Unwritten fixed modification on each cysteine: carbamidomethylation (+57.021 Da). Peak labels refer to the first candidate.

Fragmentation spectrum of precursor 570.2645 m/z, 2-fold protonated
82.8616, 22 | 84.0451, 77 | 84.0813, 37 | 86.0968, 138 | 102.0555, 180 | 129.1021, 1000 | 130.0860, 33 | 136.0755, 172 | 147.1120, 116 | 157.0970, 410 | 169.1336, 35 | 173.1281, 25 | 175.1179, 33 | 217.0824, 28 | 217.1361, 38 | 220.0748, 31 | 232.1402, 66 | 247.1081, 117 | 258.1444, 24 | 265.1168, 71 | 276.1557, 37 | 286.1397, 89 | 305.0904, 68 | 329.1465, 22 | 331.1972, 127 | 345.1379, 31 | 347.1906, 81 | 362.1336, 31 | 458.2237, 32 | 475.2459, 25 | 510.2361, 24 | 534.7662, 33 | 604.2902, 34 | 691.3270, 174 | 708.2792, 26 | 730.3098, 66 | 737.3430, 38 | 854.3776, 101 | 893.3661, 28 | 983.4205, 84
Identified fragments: 129.1021 a2+ | 157.0970 b2+ | 102.0555 immonium E | 691.3270 y6+ | 136.0755 immonium Y | 147.1120 y1+ | 854.3776 y7+ | 286.1397 b3+ | 983.4205 y8+ | 347.1906 y3+ | 84.0451 immonium E-H2O | 276.1557 y2+ | 84.0813 immonium K-NH3 | 604.2902 y5+ | 130.0860 y1-NH3+ | 458.2237 y4-NH3+ | 345.1379 int SEQ | 217.0824 int SE | 475.2459 y4+ | 258.1444 a3+ | 329.1465 int EQA
Top hit: GVEYSEQAEK
ID confidence: 99%
PTMs: none; Calculated monoisotopic mass: 1138.5142 Da; Intensity explained: 73%; Backbone bonds with an ion: 8 of 9; Stretches of unproven order: G1-V2

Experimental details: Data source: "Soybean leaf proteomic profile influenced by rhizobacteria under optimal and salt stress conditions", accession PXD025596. Material from Glycine max was analysed. Enzyme: trypsin. Tandem mass spectra were obtained on Q Exactive HF.